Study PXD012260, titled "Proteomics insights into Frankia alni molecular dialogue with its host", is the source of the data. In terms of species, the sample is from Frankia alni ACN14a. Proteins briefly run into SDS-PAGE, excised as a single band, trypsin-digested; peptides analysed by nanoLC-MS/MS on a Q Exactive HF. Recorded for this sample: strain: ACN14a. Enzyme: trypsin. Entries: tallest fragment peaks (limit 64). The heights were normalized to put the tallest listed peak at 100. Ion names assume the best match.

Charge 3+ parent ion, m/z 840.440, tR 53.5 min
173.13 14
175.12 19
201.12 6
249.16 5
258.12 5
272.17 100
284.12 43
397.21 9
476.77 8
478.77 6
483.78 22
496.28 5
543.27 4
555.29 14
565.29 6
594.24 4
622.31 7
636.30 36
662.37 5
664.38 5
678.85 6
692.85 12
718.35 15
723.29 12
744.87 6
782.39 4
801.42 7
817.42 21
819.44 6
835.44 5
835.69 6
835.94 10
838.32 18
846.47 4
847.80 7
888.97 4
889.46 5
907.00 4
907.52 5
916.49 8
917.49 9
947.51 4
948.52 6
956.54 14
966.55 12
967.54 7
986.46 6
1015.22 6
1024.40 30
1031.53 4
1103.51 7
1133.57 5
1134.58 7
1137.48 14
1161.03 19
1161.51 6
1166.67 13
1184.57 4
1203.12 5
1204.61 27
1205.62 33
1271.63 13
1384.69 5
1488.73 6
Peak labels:
175.12: y1
966.55: y9
483.78: y9(2+)
888.97: y17(2+)
1031.53: y20(2+)
258.12: b2
Best candidate: WATVEGVAEIIGPDDPRPGVDAVR 60%
Likely also present: TVDSFHRELGEILWDEC(+57.02)GMAR (3+), giving b2 201.12, y6 723.29, y7 838.32, y8 1024.40, y9 1137.48, b12 1384.69